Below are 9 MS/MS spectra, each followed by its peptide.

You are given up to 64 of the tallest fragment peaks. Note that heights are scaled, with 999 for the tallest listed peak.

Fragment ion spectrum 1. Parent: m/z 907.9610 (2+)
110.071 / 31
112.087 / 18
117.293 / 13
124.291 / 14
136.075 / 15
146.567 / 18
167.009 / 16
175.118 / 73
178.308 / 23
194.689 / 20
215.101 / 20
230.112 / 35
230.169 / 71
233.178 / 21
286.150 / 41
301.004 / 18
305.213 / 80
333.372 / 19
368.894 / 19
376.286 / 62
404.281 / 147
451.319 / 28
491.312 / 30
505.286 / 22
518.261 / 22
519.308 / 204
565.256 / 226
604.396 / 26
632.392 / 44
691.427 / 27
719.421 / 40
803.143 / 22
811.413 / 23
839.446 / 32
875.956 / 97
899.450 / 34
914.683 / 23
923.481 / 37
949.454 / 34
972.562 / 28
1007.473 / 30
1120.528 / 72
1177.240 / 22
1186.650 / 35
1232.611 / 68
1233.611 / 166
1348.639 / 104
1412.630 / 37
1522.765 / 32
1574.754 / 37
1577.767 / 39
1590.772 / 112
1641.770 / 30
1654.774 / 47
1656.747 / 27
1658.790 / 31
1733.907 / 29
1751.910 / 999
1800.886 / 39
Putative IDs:
1. [+304.2071]-VDISM[+15.9949]GLVDC[+45.9877]IQR (90%)
Species: Mus musculus
Peaks accounted for: 112.087 -> imm R-NH3 | 175.118 -> y1 | 286.150 -> y2-NH3 | 305.213 -> tag ion | 376.286 -> a1 | 404.281 -> b1 | 491.312 -> a2 | 519.308 -> b2 | 565.256 -> y4 | 604.396 -> a3 | 632.392 -> b3 | 691.427 -> a4 | 719.421 -> b4 | 875.956 -> prec-CH4SO²⁺ | 899.450 -> prec-NH3²⁺ | 923.481 -> b6 | 949.454 -> y8 | 972.562 -> b7-CH4SO | 1232.611 -> y11-CH4SO

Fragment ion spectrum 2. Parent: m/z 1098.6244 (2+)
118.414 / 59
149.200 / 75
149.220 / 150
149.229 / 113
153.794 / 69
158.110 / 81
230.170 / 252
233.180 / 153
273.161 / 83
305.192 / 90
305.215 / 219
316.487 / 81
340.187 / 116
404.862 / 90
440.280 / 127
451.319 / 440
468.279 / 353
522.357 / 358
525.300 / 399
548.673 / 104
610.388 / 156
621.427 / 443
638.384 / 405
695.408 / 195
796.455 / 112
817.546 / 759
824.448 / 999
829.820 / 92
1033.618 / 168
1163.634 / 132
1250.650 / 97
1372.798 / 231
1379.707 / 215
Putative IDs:
1. [TMTpro]-YGIGEPLESEPVVAK[TMTpro] (99%)
Elemental formula: C88[13C]14H164N18[15N]4O30 | Calculated monoisotopic mass: 2195.2335 Da | Cleavages seen: 11 of 14 | Species: Mus musculus
Peaks accounted for: 305.215 -> tag ion | 340.187 -> int. EPL | 440.280 -> a1 | 451.319 -> y1 | 468.279 -> b1 | 522.357 -> y2 | 525.300 -> b2 | 610.388 -> a3 | 621.427 -> y3 | 638.384 -> b3 | 695.408 -> b4 | 796.455 -> a5 | 817.546 -> y5 | 824.448 -> b5 | 1033.618 -> y7 | 1163.634 -> b8 | 1250.650 -> b9 | 1372.798 -> y10 | 1379.707 -> b10

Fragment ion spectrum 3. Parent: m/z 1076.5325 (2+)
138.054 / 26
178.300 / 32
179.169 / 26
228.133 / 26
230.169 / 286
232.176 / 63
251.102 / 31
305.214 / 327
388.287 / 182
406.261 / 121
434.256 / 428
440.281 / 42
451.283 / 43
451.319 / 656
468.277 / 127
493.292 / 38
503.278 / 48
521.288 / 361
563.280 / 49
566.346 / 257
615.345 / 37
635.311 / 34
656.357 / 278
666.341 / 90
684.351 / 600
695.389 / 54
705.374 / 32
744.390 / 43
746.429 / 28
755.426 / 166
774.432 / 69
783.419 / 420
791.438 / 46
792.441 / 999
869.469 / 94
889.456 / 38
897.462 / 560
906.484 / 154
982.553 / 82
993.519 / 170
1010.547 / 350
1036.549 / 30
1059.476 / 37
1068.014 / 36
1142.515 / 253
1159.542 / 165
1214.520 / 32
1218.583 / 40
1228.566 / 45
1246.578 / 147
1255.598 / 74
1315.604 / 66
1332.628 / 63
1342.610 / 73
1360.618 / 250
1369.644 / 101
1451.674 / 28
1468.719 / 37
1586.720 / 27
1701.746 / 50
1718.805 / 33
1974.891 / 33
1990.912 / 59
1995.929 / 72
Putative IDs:
1. [+304.2071]-ESYVNLC[+45.9877]SNPEDK[+304.2071] (90%)
Species: Mus musculus
Peaks accounted for: 228.133 -> int. NL | 251.102 -> int. SY | 305.214 -> tag ion | 406.261 -> a1 | 434.256 -> b1 | 451.319 -> y1 | 493.292 -> a2 | 503.278 -> b2-H2O | 521.288 -> b2 | 566.346 -> y2 | 656.357 -> a3 | 666.341 -> b3-H2O | 684.351 -> b3 | 695.389 -> y3 | 755.426 -> a4 | 774.432 -> y4-H2O | 783.419 -> b4 | 792.441 -> y4 | 869.469 -> a5 | 889.456 -> y5-NH3 | 897.462 -> b5 | 906.484 -> y5 | 982.553 -> a6 | 993.519 -> y6 | 1010.547 -> b6 | 1068.014 -> prec-NH3²⁺ | 1142.515 -> y7 | 1159.542 -> b7 | 1218.583 -> a8 | 1228.566 -> b8-H2O | 1246.578 -> b8 | 1255.598 -> y8 | 1332.628 -> a9 | 1342.610 -> b9-H2O | 1360.618 -> b9 | 1369.644 -> y9 | 1451.674 -> y10-NH3 | 1468.719 -> y10 | 1586.720 -> b11 | 1701.746 -> b12 | 1718.805 -> y12

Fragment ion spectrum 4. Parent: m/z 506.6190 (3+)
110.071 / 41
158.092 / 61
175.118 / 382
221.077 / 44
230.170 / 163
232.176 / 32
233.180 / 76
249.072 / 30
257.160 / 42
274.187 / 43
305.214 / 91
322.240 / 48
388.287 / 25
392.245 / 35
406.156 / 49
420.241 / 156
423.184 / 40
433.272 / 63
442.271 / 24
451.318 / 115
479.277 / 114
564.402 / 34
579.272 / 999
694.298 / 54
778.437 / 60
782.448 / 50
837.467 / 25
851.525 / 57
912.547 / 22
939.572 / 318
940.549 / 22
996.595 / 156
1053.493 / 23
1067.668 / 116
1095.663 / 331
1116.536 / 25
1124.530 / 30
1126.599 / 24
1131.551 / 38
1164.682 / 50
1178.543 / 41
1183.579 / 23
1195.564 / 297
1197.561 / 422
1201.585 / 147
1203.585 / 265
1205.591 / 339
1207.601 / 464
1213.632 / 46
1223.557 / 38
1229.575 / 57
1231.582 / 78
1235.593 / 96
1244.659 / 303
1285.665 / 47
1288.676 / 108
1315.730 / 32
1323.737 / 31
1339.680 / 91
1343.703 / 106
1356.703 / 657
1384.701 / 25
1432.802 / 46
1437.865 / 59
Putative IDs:
1. [+304.2071]-SK[+304.2071]DGVC[+45.9877]VR (90%)
Species: Mus musculus
Peaks accounted for: 158.092 -> y1-NH3 | 175.118 -> y1 | 257.160 -> y2-NH3 | 274.187 -> y2 | 305.214 -> tag ion | 392.245 -> b1 | 406.156 -> y3-NH3 | 423.184 -> y3 | 579.272 -> y5 | 694.298 -> y6 | 939.572 -> b3 | 996.595 -> b4 | 1067.668 -> a5 | 1095.663 -> b5 | 1126.599 -> y7 | 1244.659 -> b6

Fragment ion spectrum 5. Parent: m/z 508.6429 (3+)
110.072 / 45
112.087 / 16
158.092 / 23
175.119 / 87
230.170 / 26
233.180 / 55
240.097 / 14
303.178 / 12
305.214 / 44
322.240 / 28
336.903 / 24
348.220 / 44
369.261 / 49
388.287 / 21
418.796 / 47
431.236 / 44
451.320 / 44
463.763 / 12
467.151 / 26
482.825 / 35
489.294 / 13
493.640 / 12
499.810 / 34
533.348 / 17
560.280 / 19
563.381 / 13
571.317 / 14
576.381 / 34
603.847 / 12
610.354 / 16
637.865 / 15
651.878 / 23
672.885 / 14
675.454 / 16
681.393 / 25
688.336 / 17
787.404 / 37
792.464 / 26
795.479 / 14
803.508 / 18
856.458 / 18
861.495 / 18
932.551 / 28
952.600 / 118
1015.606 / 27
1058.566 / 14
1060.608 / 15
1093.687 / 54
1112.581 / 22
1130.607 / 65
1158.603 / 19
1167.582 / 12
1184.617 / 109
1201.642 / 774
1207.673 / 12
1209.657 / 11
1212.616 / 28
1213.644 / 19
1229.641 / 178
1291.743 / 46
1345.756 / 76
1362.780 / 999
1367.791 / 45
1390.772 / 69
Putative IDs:
1. [TMTpro]-K[TMTpro]VQEQQR (90%)
Elemental formula: C53[13C]14H116N16[15N]4O19 | Calculated monoisotopic mass: 1522.9077 Da | Cleavages seen: 6 of 6
Peaks accounted for: 112.087 -> imm R-NH3 | 158.092 -> y1-NH3 | 175.119 -> y1 | 303.178 -> y2 | 305.214 -> tag ion | 369.261 -> b1²⁺ | 418.796 -> b2²⁺ | 431.236 -> y3 | 482.825 -> b3²⁺ | 560.280 -> y4 | 688.336 -> y5 | 787.404 -> y6 | 1093.687 -> b4

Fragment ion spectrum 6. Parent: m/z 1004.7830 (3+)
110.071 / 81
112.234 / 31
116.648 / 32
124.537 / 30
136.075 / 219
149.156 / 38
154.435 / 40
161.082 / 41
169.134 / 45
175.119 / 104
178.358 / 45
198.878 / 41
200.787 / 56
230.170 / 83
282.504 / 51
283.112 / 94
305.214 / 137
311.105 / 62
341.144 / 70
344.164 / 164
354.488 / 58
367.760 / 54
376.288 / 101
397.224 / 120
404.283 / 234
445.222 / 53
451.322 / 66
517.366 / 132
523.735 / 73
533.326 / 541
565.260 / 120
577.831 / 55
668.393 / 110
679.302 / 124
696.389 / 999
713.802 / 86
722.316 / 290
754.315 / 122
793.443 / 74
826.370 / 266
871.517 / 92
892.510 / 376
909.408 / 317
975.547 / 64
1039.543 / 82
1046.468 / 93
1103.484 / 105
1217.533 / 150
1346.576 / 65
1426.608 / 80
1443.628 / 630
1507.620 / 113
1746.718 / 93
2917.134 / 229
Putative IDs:
1. [+304.2071]-VEYPVM[+15.9949]YSTDPENGHM[+15.9949]FNC[+45.9877]IQR (90%)
Species: Mus musculus
Peaks accounted for: 110.071 -> imm H | 136.075 -> imm Y | 175.119 -> y1 | 283.112 -> int. M[+15.9949]Y-CO | 305.214 -> tag ion | 311.105 -> int. M[+15.9949]Y | 341.144 -> int. PEN | 344.164 -> int. PVM[+15.9949] | 376.288 -> a1 | 404.283 -> b1 | 533.326 -> b2 | 565.260 -> y4 | 668.393 -> a3 | 679.302 -> y5 | 696.389 -> b3 | 722.316 -> y12-CH4SO²⁺ | 754.315 -> y12²⁺ | 793.443 -> b4 | 826.370 -> y6 | 892.510 -> b5 | 909.408 -> y7-CH4SO | 975.547 -> b6-CH4SO | 1039.543 -> b6 | 1046.468 -> y8-CH4SO | 1103.484 -> y9-CH4SO | 1217.533 -> y10-CH4SO | 1346.576 -> b20-H2O²⁺ | 1443.628 -> y12-CH4SO | 1507.620 -> y12

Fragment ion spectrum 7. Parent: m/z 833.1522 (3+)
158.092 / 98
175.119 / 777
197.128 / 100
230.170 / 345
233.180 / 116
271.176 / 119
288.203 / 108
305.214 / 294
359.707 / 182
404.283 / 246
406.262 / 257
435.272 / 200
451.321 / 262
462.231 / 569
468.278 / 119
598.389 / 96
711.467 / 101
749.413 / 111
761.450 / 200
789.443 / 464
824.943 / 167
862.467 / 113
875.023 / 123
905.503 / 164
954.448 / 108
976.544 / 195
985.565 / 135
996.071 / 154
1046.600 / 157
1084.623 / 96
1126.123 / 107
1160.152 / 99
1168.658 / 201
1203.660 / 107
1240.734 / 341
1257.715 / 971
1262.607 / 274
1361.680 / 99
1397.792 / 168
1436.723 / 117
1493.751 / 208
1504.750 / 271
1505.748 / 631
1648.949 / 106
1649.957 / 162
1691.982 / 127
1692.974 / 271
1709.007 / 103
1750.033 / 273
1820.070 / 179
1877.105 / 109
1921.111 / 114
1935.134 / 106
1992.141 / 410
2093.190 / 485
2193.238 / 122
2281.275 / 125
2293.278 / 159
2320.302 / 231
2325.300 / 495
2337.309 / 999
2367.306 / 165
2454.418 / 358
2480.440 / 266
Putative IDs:
1. [TMTpro]-TTGGPAPVVRPAIAGVATTTSLR (99%)
Elemental formula: C103[13C]7H190N30[15N]2O33 | Calculated monoisotopic mass: 2496.4349 Da | Cleavages seen: 15 of 22 | Species: Mus musculus
Peaks accounted for: 158.092 -> y1-NH3 | 175.119 -> y1 | 271.176 -> y2-NH3 | 288.203 -> y2 | 305.214 -> tag ion | 406.262 -> b1 | 749.413 -> y7 | 761.450 -> b13²⁺ | 789.443 -> b6 | 875.023 -> b16²⁺ | 905.503 -> y9 | 976.544 -> y10 | 985.565 -> b8 | 996.071 -> y21²⁺ | 1046.600 -> y22²⁺ | 1084.623 -> b9 | 1240.734 -> b10 | 1257.715 -> y13 | 1649.957 -> b15 | 1691.982 -> y17-NH3 | 1709.007 -> y17 | 1820.070 -> b17 | 1877.105 -> y19 | 1921.111 -> b18 | 2193.238 -> b21-NH3

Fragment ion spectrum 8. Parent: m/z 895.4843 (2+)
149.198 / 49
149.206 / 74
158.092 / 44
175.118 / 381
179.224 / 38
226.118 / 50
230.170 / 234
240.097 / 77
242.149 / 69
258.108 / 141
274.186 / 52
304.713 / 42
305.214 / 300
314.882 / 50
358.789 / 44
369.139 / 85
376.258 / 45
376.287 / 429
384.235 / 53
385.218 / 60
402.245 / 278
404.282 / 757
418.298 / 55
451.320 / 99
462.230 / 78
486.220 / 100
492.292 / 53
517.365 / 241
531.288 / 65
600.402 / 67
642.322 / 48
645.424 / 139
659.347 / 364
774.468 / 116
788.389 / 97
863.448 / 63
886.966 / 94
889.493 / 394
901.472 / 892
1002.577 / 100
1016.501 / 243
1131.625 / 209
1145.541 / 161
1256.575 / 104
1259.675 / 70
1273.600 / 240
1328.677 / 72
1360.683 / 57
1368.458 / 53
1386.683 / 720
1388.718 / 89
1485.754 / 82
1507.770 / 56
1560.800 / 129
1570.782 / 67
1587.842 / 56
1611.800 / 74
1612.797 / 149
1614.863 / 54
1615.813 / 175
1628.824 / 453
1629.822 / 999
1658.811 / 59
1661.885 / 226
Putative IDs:
1. [TMTpro]-VLQEDLEQEQVR (99%)
Elemental formula: C70[13C]7H129N19[15N]2O27 | Calculated monoisotopic mass: 1788.9542 Da | Cleavages seen: 11 of 11 | Species: Mus musculus
Peaks accounted for: 158.092 -> y1-NH3 | 175.118 -> y1 | 240.097 -> int. QE-H2O | 242.149 -> int. LQ | 258.108 -> int. QE | 274.186 -> y2 | 305.214 -> tag ion | 376.287 -> a1 | 384.235 -> y3-H2O | 385.218 -> y3-NH3 | 402.245 -> y3 | 404.282 -> b1 | 486.220 -> int. LQED | 517.365 -> b2 | 531.288 -> y4 | 642.322 -> y5-NH3 | 645.424 -> b3 | 659.347 -> y5 | 774.468 -> b4 | 788.389 -> y6 | 886.966 -> prec-NH3²⁺ | 889.493 -> b5 | 901.472 -> y7 | 1002.577 -> b6 | 1016.501 -> y8 | 1131.625 -> b7 | 1145.541 -> y9 | 1256.575 -> y10-NH3 | 1259.675 -> b8 | 1273.600 -> y10 | 1386.683 -> y11 | 1388.718 -> b9

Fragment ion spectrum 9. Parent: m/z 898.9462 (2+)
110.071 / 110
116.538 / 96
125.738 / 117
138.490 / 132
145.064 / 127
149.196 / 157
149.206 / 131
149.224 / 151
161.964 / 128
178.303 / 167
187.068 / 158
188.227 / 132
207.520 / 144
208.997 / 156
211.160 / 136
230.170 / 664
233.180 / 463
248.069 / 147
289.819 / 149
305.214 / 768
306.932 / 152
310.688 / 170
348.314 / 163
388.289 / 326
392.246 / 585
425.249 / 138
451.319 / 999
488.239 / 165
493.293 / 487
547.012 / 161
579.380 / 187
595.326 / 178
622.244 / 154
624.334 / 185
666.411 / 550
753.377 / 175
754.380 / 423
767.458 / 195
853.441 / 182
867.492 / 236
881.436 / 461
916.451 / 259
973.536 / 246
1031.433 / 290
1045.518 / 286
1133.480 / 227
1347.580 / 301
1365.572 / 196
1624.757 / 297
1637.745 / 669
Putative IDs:
1. [+304.2071]-STMEQC[+45.9877]TSQK[+304.2071] (90%)
Species: Mus musculus
Peaks accounted for: 305.214 -> tag ion | 392.246 -> b1 | 451.319 -> y1 | 493.293 -> b2 | 579.380 -> y2 | 624.334 -> b3 | 666.411 -> y3 | 753.377 -> b4 | 767.458 -> y4 | 853.441 -> a5 | 881.436 -> b5 | 916.451 -> y5

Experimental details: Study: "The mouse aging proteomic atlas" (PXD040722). Sample organism: Mus musculus. Cleavage enzyme: trypsin. Analysis was carried out on Orbitrap Fusion Lumos.